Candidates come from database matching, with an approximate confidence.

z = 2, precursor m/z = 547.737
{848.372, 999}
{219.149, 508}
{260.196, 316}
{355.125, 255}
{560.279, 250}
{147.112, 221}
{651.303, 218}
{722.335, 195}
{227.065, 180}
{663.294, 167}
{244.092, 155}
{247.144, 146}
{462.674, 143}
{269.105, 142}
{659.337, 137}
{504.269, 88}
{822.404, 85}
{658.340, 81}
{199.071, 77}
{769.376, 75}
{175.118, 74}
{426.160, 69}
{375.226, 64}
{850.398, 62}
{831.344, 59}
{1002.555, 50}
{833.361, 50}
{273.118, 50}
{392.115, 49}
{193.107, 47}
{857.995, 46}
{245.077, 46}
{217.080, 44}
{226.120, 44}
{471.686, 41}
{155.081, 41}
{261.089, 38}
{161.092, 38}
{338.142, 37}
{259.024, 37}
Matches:
  EDQAM(+15.99)EDIK (prob. 99%)
Modifications: oxidation on M5 | Matched intensity: 36% | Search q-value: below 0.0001
Fragment matches: 147.112 = y1, 260.196 = y2, 375.226 = y3, 504.269 = y4, 651.303 = y5, 722.335 = y6, 850.398 = y7, 245.077 = b2, 658.340 = y6-CH4SO, 833.361 = y7-NH3, 227.065 = b2-H2O, 355.125 = b3-H2O, 426.160 = b4-H2O, 217.080 = a2, 392.115 = int. M(+15.99)ED

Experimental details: The sample material stems from Homo sapiens. Conditions of this sample: strain: HCT116; material: cells; treatment: doxorubicin and biotin; dose: doxorubicin 1 µM; biotin 50 µM; time: 24 h; medium: McCoy's 5A with dialyzed FBS; extract: streptavidin enrichment of biotinylated proteins. The digesting enzyme was trypsin. Analysis was carried out on Q Exactive. Charge deconvolution was applied to those fragments whose charge was readable.